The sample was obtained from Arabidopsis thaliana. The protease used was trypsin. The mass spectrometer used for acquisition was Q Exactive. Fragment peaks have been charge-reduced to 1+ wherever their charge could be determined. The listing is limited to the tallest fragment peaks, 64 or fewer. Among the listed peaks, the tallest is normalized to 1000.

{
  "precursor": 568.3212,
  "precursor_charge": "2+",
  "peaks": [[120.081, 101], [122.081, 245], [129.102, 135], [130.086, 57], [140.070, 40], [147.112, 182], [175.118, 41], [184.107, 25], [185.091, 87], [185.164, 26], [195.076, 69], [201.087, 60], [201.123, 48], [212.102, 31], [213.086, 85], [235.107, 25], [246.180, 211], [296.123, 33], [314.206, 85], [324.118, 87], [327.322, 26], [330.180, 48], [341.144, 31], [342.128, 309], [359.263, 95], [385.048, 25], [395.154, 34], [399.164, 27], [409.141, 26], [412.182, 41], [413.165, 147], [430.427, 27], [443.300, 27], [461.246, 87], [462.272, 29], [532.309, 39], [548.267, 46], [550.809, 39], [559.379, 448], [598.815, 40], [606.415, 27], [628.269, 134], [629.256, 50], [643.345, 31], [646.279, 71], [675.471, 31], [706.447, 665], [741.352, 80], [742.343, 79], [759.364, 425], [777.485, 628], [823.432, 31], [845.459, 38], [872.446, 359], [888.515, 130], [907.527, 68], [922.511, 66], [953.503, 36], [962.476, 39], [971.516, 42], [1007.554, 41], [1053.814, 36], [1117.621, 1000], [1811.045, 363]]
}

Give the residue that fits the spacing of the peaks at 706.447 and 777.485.
Gap: 71.038 | Match: alanine (A) | Residue mass: 71.037

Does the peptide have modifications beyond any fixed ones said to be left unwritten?
None to report.

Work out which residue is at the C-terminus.
Lysine [K].

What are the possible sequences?
  QTEAFSLLVK (confident)

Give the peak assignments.
m/z 147.112: y1
m/z 246.180: y2
m/z 359.263: y3
m/z 559.379: y5
m/z 706.447: y6
m/z 777.485: y7
m/z 129.102: y1-H2O
m/z 130.086: y1-NH3
m/z 888.515: y8-H2O
m/z 212.102: b2-H2O
m/z 213.086: b2-NH3
m/z 341.144: b3-H2O
m/z 342.128: b3-NH3
m/z 412.182: b4-H2O
m/z 413.165: b4-NH3
m/z 646.279: b6-H2O
m/z 759.364: b7-H2O
m/z 872.446: b8-H2O
m/z 971.516: b9-H2O
m/z 201.087: internal-EA
m/z 201.123: internal-SL
m/z 235.107: internal-FS
m/z 314.206: internal-SLL
m/z 120.081: Imm-F

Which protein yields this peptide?
Exocyst complex component EXO84B (EXO84B, Q9LTB0), residues 306 to 315; number of other genes with the same peptide: 3.